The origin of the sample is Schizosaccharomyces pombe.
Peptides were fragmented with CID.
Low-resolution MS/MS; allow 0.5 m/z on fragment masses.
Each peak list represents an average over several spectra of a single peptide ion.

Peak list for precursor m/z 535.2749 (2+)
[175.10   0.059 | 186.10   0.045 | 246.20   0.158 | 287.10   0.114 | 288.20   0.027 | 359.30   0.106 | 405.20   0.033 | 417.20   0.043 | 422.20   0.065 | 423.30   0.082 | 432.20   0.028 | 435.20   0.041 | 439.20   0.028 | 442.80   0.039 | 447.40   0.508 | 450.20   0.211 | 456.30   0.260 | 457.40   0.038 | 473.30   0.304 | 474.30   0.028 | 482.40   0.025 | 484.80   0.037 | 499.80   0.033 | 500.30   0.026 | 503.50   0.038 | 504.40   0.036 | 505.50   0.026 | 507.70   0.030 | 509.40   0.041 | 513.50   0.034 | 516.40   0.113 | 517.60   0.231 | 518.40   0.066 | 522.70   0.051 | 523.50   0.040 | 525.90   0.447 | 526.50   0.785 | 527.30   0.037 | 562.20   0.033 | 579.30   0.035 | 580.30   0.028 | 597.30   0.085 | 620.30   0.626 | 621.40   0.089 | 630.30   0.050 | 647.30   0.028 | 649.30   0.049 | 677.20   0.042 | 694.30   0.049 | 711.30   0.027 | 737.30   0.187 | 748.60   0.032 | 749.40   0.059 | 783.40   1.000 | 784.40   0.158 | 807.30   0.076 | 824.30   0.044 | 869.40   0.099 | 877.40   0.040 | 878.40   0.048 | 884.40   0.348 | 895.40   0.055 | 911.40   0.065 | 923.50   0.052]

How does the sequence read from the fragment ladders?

Neutral precursor mass: 1068.535 Da, from m/z 535.2749 at charge 2+.

y ions read from the C-terminal end; the starting point is water plus a proton (19.018):
y1 175.10: +156.08 = R
y2 246.20: +71.10 = A
y3 359.30: +113.10 = L/I
y4 473.30: +114.00 = N
y5 620.30: +147.00 = F
y6 783.40: +163.10 = Y
y7 911.40: +128.00 = K/Q
From the final y ion to the full peptide (MH+): 158.14 = perhaps A + S, or G + T (order unknown)

b-ion series, N-terminus onward, starting at 1.007 (a proton):
b ion 287.10: +286.09 = a gap (residues unknown)
b ion 450.20: +163.10 = Y
b ion 597.30: +147.10 = F
b ion 711.30: +114.00 = N
b ion 824.30: +113.00 = L/I
b ion 895.40: +71.10 = A
Gap from the last b ion to MH+ - H2O: 156.13 = R

Partial sequence: [158.14](K/Q)YFNLAR. L is written for L/I.

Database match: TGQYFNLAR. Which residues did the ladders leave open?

- TG: calculated 158.069, observed 158.14
Its calculated mass is 1068.535 Da, and the precursor gives 1068.535.

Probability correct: 0.99
Assigned peaks:
  783.40 y6
  526.50 prec-18^2
  620.30 y5
  473.30 y4
  456.30 y4-17 or y7^2
  450.20 b4
  246.20 y2
  784.40 y6 13C
  287.10 b3
  359.30 y3
  621.40 y5 13C
  597.30 b5
  807.30 b7-17
  422.20 a4
  911.40 y7
  175.10 y1
  895.40 b8
  694.30 b6-17
  878.40 b8-17
  824.30 b7
  877.40 b8-18
  484.80 y8^2
  579.30 b5-18
  432.20 b4-18
  474.30 y4 13C
  711.30 b6